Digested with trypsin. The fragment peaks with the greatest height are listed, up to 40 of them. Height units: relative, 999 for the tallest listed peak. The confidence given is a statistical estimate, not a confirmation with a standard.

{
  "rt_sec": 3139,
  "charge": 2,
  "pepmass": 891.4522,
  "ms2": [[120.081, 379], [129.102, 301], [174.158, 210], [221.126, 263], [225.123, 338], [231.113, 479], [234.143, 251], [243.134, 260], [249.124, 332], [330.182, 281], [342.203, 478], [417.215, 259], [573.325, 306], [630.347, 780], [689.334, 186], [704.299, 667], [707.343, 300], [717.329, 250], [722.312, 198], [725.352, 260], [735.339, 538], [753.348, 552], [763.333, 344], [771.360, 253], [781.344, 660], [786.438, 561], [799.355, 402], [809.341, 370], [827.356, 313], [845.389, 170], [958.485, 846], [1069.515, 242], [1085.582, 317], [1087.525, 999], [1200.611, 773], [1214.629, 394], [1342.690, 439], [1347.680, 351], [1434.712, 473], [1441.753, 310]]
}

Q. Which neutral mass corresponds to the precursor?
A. 1780.890 Da [(m/z − 1.00728) × 2].

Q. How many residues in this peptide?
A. It contains 17 residues.

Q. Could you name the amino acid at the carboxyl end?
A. K = lysine.

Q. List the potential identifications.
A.
- FTVSFIEGDGVGPEISK (confidence 0.99)

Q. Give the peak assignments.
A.
ion	m/z
y2+	234.143
y5+	573.325
y6+	630.347
y8+	786.438
y10+	958.485
y11+	1087.525
y12+	1200.611
y13+	1347.680
y14+	1434.712
b2+	249.124
y1-H2O+	129.102
y11-H2O+	1069.515
b2-H2O+	231.113
b3-H2O+	330.182
b4-H2O+	417.215
a2+	221.126
int IE-H2O	225.123
int IE	243.134
immonium F	120.081